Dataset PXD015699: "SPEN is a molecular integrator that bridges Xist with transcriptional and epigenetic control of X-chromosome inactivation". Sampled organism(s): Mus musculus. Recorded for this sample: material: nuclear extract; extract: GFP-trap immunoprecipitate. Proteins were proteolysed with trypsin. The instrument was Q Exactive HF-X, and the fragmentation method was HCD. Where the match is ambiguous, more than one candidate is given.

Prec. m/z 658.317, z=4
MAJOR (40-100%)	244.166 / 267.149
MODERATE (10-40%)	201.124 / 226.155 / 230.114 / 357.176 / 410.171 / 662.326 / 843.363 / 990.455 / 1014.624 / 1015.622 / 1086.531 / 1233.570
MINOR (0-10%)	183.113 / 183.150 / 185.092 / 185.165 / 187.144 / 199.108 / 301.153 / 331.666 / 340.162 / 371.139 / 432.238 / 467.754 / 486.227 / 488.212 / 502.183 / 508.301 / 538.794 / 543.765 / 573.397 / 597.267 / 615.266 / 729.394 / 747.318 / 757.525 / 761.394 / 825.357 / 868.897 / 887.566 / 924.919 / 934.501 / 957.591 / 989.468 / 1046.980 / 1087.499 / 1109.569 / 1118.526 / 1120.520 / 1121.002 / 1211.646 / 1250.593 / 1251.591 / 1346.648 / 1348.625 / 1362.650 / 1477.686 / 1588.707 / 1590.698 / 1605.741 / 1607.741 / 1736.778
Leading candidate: FFDLQMQMLDKFPMEGGQKDPK (prob. 0.90)
Mods: none | Theoretical neutral mass: 2629.2379 Da | Bonds covered: 7 of 21 | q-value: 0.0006 | Species: Mus musculus | Neutral mass: 2629.239 Da | Stretches of unproven order: F1-D3, L4-Q5, M6-K11, M14-E15, G16-D20, P21-K22
Assigned peaks: 226.155 y2-H2O | 244.166 y2 | 267.149 a2 | 357.176 internal-DLQ | 410.171 b3 | 486.227 y9-H2O²⁺ | 543.765 y10²⁺ | 729.394 y7 | 989.468 y9 | 990.455 y17²⁺ | 1086.531 y10 | 1233.570 y11
Probably mixed in: TGAAGAEALSLLLK (2+, m/z 657.89): 230.114 b3 | 301.153 b4 | 573.397 y5 | 957.591 y9 | 1014.624 y10